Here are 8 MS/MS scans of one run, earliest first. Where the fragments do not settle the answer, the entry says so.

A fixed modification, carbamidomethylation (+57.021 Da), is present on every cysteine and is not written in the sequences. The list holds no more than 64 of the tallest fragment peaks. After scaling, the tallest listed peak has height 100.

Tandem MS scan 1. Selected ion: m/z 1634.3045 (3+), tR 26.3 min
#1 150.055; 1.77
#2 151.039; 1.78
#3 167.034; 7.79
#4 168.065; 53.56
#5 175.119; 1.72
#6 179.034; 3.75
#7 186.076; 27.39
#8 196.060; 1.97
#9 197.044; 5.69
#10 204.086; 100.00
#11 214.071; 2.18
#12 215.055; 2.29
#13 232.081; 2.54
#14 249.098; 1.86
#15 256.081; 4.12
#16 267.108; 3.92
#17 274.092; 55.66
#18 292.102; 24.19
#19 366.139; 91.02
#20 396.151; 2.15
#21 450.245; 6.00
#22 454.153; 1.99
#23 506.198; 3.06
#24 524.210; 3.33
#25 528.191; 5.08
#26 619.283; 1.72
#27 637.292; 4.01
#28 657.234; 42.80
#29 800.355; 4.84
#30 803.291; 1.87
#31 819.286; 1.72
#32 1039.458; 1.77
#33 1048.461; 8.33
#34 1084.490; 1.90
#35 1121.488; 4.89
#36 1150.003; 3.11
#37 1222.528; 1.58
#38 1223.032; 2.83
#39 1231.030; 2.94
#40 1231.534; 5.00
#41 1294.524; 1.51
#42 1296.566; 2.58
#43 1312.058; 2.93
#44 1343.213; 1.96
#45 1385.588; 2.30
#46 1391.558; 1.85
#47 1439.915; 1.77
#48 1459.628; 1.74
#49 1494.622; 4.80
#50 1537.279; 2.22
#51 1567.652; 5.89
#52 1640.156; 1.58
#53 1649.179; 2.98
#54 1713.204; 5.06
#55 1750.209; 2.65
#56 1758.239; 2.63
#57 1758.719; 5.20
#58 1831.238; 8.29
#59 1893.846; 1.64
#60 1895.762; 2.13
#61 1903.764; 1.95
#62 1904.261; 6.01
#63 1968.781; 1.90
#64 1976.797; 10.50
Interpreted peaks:
y1 +R	175.119
y3 +FQ	450.245
b2 +EH	267.108
b3 +E	396.151
b5 +GA	524.210
b6 +I	637.292
b7 +Y	800.355
b2-H2O	249.098
b5-H2O	506.198
b6-H2O	619.283
HexNAc-2H2O	168.065
HexNAc-H2O	186.076
HexNAc	204.086
NeuAc-H2O	274.092
NeuAc	292.102
HexHexNAc	366.139
Hex2HexNAc	528.191
HexHexNAcNeuAc	657.234
Y1^2	1048.461
Y1+Fuc^2	1121.488
Y2^2	1150.003
Y2+Fuc^2	1223.032
Y3^2	1231.030
Y4^2	1312.058
Y3^2 M+1	1231.534
Candidate: EHEGAIYPDN[+3007.0580]TTDFQR picked at isotope +1
Confidence: 0.90
Runners-up: n/a

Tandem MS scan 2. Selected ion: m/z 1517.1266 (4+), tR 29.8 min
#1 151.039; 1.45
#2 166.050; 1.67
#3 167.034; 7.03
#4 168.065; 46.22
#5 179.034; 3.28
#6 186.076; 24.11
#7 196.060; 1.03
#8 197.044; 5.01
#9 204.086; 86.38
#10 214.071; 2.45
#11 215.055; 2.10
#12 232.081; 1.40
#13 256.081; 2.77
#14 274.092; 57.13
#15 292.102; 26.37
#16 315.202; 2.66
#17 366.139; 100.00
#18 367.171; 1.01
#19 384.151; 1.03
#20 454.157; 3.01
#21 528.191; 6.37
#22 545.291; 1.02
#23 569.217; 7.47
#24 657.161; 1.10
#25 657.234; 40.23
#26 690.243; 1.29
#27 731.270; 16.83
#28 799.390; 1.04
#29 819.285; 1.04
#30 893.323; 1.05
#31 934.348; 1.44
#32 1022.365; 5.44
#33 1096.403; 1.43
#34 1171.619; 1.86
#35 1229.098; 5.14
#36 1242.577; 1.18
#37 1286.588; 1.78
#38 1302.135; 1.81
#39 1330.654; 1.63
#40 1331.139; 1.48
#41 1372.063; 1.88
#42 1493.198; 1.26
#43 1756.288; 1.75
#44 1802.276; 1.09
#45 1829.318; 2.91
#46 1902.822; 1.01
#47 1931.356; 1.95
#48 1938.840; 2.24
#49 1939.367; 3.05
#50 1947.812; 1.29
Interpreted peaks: no ion series assigned
Candidate: unidentified

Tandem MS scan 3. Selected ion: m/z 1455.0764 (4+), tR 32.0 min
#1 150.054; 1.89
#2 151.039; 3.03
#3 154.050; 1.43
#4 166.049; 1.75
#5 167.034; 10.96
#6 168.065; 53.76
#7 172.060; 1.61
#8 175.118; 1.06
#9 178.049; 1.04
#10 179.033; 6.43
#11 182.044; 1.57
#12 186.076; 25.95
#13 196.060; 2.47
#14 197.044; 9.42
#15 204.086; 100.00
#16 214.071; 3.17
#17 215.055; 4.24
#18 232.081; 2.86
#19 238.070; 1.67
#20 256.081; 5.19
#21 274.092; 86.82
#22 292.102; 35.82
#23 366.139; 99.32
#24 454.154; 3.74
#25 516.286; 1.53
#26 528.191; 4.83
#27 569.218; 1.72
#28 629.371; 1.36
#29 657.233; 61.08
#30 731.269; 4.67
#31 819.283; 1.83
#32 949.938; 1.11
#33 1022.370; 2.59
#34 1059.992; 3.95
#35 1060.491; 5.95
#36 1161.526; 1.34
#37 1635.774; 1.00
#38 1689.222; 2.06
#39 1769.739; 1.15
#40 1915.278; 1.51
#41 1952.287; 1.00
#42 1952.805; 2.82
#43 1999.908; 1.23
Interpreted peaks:
y1 +R	175.118
y4 +NVQ	516.286
y5 +L	629.371
HexNAc-2H2O	168.065
HexNAc-H2O	186.076
HexNAc	204.086
NeuAc-H2O	274.092
NeuAc	292.102
HexHexNAc	366.139
Hex2HexNAc	528.191
HexHexNAcNeuAc	657.233
Y1^2	1059.992
Y2^2	1161.526
Y1^2 M+1	1060.491
Candidate: QDQCIYNTTYLNVQR, glycosylated (about 3900 Da of glycan, composition uncertain), taking the precursor as the M+1 isotope peak
Confidence: 0.90
Runners-up: n/a

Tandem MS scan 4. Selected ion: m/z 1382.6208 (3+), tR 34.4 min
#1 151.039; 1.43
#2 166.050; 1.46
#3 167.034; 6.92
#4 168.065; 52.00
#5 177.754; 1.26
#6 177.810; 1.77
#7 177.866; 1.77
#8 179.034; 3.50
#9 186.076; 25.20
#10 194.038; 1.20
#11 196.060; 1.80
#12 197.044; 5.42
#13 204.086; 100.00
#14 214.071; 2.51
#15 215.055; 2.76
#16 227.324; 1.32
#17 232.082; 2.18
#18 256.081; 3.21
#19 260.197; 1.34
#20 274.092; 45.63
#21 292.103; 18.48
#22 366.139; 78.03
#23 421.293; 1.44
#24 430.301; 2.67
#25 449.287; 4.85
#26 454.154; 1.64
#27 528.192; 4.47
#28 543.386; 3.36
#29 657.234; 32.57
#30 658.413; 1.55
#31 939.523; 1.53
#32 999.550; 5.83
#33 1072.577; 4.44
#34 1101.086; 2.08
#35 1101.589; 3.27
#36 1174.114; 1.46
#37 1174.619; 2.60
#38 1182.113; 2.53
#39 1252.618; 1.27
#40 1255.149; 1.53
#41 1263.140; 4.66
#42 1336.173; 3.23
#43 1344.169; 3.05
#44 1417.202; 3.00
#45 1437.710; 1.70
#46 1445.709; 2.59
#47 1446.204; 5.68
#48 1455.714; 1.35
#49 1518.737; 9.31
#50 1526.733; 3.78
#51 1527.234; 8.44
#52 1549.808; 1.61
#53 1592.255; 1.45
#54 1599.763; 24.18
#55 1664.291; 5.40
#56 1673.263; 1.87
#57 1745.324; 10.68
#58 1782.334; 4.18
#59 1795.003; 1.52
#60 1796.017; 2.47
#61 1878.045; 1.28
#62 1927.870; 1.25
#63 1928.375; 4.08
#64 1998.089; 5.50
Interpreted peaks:
y2 +IK	260.197
y4 +GL	430.301
y5 +I	543.386
y6 +D	658.413
b4	449.287
a4	421.293
HexNAc-2H2O	168.065
HexNAc-H2O	186.076
HexNAc	204.086
NeuAc-H2O	274.092
NeuAc	292.103
HexHexNAc	366.139
Hex2HexNAc	528.192
HexHexNAcNeuAc	657.234
Y1^2	999.550
Y1+Fuc^2	1072.577
Y2^2	1101.086
Y2+Fuc^2	1174.114
Y3^2	1182.113
Y4^2	1263.140
Y5^2	1344.169
Y0	1795.003
Y1	1998.089
Y2^2 M+1	1101.589
Y2+Fuc^2 M+1	1174.619
Y0 M+1	1796.017
Candidate: VVLHPN[+2350.8304]YSQVDIGLIK
Confidence: 0.90
Runners-up: n/a

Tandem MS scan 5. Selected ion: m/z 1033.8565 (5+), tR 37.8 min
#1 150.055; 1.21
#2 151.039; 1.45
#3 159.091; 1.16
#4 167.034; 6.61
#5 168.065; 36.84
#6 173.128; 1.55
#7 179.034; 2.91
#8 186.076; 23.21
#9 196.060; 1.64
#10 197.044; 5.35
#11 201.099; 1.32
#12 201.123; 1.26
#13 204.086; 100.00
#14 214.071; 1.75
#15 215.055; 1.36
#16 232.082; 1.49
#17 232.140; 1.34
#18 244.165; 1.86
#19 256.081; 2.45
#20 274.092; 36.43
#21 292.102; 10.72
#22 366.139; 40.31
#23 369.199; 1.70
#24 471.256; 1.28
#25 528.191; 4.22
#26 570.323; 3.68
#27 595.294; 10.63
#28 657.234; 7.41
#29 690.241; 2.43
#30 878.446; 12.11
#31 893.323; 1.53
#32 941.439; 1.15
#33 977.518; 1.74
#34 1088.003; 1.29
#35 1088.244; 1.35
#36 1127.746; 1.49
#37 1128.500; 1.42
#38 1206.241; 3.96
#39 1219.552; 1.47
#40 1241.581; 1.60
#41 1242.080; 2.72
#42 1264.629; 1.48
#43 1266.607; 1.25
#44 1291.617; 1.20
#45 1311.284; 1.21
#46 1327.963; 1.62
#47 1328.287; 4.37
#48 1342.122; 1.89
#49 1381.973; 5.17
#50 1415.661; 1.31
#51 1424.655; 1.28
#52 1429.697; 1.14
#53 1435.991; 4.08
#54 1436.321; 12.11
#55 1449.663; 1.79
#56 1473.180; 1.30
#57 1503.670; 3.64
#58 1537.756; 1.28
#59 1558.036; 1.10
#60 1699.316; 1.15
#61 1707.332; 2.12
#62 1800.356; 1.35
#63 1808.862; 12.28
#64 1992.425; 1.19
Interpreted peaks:
y2 +GR	232.140
y3 +H	369.199
y5 +PE	595.294
y8 +PSV	878.446
y9 +V	977.518
y12 +GTE	1264.629
y13 +C	1424.655
y17^2	941.439
y23^2	1241.581
b2 +SL	201.123
b5 +GNV	471.256
a2	173.128
HexNAc-2H2O	168.065
HexNAc-H2O	186.076
HexNAc	204.086
NeuAc-H2O	274.092
NeuAc	292.102
HexHexNAc	366.139
Hex2HexNAc	528.191
HexHexNAcNeuAc	657.234
Y1^3	1206.241
Y4^3	1381.973
Y5^3	1435.991
Y1^2	1808.862
y23^2 M+1	1242.080
Y5^3 M+1	1436.321
Candidate: SLGNVNFTVSAEALESQELCGTEVPSVPEHGR, glycosylated (about 1752 Da of glycan, composition uncertain)
Confidence: 0.90
Runners-up: n/a

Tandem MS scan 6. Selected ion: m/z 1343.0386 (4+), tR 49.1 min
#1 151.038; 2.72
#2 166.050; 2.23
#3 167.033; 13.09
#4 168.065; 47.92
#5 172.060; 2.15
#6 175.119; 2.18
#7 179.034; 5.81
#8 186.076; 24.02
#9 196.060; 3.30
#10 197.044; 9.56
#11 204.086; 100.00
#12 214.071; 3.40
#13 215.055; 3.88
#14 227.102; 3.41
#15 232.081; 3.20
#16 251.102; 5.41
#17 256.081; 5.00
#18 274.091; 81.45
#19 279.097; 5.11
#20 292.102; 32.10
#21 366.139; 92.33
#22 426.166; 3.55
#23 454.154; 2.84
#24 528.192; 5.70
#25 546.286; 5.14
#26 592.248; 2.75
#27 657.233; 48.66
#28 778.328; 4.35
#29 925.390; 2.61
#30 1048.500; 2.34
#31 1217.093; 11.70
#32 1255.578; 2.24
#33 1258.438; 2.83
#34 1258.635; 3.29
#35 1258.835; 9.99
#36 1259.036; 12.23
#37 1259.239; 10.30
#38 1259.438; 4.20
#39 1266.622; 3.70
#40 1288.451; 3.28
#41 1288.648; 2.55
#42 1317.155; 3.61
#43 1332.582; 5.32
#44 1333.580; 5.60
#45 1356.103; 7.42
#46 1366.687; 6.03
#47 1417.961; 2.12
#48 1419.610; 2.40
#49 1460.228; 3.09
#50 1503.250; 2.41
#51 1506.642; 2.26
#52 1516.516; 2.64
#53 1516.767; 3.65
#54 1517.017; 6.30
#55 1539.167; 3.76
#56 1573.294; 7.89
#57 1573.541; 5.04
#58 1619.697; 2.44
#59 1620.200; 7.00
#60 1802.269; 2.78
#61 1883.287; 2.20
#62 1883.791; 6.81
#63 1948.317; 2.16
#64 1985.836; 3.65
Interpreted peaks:
y1 +R	175.119
y5	592.248
y6 +W	778.328
y7 +F	925.390
y10 +PFY	1332.582
y11 +S	1419.610
y12 +S	1506.642
HexNAc-2H2O	168.065
HexNAc-H2O	186.076
HexNAc	204.086
NeuAc-H2O	274.091
NeuAc	292.102
HexHexNAc	366.139
Hex2HexNAc	528.192
HexHexNAcNeuAc	657.233
Y1^2	1356.103
Y4^2	1619.697
y10 M+1	1333.580
Y4^2 M+1	1620.200
Candidate: QLEEFLN[+2861.0001]QSSPFYFWMNGDR
Confidence: 0.90
Runners-up: n/a

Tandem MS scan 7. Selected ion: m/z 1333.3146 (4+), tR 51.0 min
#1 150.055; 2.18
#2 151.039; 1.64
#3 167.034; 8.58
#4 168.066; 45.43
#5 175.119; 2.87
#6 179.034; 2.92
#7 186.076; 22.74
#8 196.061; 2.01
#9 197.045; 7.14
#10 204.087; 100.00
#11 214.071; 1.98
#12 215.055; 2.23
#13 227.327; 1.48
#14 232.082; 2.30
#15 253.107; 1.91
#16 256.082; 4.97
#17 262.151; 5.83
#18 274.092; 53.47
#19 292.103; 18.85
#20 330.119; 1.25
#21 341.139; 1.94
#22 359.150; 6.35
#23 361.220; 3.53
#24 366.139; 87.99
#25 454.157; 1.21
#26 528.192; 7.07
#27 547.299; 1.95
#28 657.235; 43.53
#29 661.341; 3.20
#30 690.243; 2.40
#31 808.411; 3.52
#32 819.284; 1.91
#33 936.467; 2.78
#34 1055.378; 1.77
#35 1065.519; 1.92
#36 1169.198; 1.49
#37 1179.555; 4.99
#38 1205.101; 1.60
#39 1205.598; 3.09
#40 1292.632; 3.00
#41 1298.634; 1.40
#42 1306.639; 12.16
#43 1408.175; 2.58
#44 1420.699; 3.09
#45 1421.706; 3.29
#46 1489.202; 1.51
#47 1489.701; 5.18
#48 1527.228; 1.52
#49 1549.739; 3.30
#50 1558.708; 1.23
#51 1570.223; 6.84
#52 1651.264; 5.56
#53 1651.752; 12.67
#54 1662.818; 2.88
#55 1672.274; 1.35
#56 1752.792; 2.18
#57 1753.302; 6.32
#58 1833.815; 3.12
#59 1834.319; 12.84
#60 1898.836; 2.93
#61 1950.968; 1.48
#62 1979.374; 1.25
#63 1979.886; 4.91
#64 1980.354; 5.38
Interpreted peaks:
y1 +R	175.119
y2 +S	262.151
y3 +V	361.220
y4 +W	547.299
y5 +N	661.341
y6 +F	808.411
y7 +Q	936.467
y8 +E	1065.519
y9 +N	1179.555
y10 +L	1292.632
y11 +Q	1420.699
y12 +E	1549.739
y13 +L	1662.818
HexNAc-2H2O	168.066
HexNAc-H2O	186.076
HexNAc	204.087
NeuAc-H2O	274.092
NeuAc	292.103
HexHexNAc	366.139
Hex2HexNAc	528.192
HexHexNAcNeuAc	657.235
Y0^2	1205.101
Y1^2	1306.639
Y2^2	1408.175
Y3^2	1489.202
Y4^2	1570.223
Y5^2	1651.264
Y0^2 M+1	1205.598
y11 M+1	1421.706
Y3^2 M+1	1489.701
Y5^2 M+1	1651.752
Candidate: MLNTSSLLEQLNEQFNWVSR with an N-glycan of about 2920 Da, composition not settled, taking the precursor as the M+1 isotope peak
Confidence: 0.90
Runners-up: n/a

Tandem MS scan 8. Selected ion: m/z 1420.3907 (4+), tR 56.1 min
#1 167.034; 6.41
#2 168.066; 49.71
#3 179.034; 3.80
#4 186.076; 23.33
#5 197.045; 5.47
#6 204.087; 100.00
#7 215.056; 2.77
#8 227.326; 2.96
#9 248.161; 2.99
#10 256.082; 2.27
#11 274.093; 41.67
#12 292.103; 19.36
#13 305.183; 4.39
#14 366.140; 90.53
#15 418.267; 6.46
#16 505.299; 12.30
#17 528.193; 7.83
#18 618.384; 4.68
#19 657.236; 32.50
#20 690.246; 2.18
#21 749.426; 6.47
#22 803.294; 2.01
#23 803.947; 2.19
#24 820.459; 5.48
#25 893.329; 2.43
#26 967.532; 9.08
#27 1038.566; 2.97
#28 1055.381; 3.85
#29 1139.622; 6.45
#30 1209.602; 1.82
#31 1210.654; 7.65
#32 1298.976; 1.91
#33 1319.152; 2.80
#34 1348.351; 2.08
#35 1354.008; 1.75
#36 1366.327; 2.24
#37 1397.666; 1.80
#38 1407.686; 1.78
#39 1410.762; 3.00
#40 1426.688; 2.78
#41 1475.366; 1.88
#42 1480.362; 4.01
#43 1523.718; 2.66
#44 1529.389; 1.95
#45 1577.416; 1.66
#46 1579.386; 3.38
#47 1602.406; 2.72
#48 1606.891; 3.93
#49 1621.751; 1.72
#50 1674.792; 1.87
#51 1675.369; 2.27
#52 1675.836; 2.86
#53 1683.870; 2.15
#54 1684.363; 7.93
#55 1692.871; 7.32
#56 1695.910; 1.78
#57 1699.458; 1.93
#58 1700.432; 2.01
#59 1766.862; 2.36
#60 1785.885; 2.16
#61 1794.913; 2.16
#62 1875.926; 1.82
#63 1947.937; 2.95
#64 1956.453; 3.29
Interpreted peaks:
y2 +TK	248.161
y3 +G	305.183
y4 +L	418.267
y5 +S	505.299
y6 +L	618.384
y7 +M	749.426
y8 +A	820.459
y9 +F	967.532
y10 +A	1038.566
y11 +T	1139.622
y12 +A	1210.654
y14 +SI	1410.762
y16 +PV	1606.891
y16^2	803.947
HexNAc-2H2O	168.066
HexNAc-H2O	186.076
HexNAc	204.087
NeuAc-H2O	274.093
NeuAc	292.103
HexHexNAc	366.140
Hex2HexNAc	528.193
HexHexNAcNeuAc	657.236
Y1^2	1692.871
Y4^2	1956.453
Candidate: QLAHQSN[+2495.8679]STNIFFSPVSIATAFAMLSLGTK picked at isotope +1
Confidence: 0.90
Runners-up: n/a

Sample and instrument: Proteins digested either in solution (ISD) or by protein aggregation capture (PAC); optional plasma pretreatments coded SMSC and RPR; LC-MS/MS proteomics. The sample: material: plasma. The proteins underwent trypsin digestion. Fragmentation technique: HCD.